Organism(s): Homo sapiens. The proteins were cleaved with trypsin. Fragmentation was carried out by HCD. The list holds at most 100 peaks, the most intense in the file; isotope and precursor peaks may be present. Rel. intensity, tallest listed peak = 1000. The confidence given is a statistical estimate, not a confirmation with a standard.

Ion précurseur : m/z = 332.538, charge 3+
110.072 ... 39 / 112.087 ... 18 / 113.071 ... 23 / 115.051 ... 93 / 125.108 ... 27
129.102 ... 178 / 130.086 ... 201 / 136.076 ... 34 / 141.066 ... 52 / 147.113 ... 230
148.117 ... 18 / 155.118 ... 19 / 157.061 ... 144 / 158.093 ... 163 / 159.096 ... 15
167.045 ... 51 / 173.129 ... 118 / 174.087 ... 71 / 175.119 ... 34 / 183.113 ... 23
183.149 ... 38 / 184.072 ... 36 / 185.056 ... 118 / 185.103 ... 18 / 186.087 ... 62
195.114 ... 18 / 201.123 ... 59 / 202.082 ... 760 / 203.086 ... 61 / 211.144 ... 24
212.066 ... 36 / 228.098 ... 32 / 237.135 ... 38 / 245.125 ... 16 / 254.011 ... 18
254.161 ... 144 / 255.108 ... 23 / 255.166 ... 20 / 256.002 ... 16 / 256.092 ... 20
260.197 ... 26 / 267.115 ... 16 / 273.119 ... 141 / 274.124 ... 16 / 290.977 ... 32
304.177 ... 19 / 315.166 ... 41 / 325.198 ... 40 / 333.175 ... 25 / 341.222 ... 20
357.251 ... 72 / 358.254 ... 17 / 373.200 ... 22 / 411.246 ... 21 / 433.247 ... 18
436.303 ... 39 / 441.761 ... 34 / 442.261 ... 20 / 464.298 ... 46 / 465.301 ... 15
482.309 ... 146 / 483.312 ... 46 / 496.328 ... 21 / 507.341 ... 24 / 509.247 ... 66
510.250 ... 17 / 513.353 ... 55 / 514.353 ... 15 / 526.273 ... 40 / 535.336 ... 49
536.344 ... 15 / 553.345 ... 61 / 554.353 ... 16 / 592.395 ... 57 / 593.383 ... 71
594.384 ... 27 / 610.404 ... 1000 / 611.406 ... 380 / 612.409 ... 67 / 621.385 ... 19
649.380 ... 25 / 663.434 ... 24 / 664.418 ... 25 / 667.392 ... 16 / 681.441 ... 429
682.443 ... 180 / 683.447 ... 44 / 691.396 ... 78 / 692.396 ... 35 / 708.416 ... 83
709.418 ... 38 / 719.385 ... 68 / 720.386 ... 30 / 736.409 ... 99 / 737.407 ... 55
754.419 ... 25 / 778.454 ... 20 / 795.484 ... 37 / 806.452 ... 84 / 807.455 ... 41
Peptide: LSNAPRPLK
Confidence: confident
Modifications: none
Molecular formula: C44H78N14O12
Calculated monoisotopic mass: 994.5924 Da
Protein: Apoptosis-stimulating of p53 protein 2 (TP53BP2, Q13625)
Position in protein: 725-733
Protein's organism: Homo sapiens
Measured neutral mass: 994.592 Da
What each peak is: y1 +K = 147.113, y2 +L = 260.197, y3 +P = 357.251, y4 +R = 513.353, y5 +P = 610.404, y6 +A = 681.441, y6(2+) = 341.222, y7 +N = 795.484, y8(2+) +S = 441.761, b2 +LS = 201.123, b3 +N = 315.166, b7 = 736.409, y1-H2O = 129.102, y1-NH3 = 130.086, y4-NH3 = 496.328, y5-NH3 = 593.383, y6-NH3 = 664.418, y7-NH3 = 778.454, y8-NH3(2+) = 433.247, b2-H2O = 183.113, b7-NH3 = 719.385, a2 = 173.129, a7 = 708.416, internal NA-CO = 158.093, internal SN-CO = 174.087, internal PL-CO = 183.149, internal SN-H2O = 184.072, internal NA = 186.087, internal SN = 202.082, internal PL = 211.144, internal PR = 254.161, internal SNA-H2O = 255.108, internal SNA = 273.119, internal APR = 325.198, internal PRPL = 464.298, R-NH3 immonium = 112.087, y1+i = 148.117, internal NA-CO+i = 159.096, internal SN+i = 203.086, internal PR+i = 255.166, internal SNA+i = 274.124, y3+i = 358.254, y8(2+)+i = 442.261, internal PRPL+i = 465.301, y4+i = 514.353, y5-NH3+i = 594.384, y5+i = 611.406, y5+2i = 612.409, y6+i = 682.443, y6+2i = 683.447, a7+i = 709.418, b7-NH3+i = 720.386, b7+i = 737.407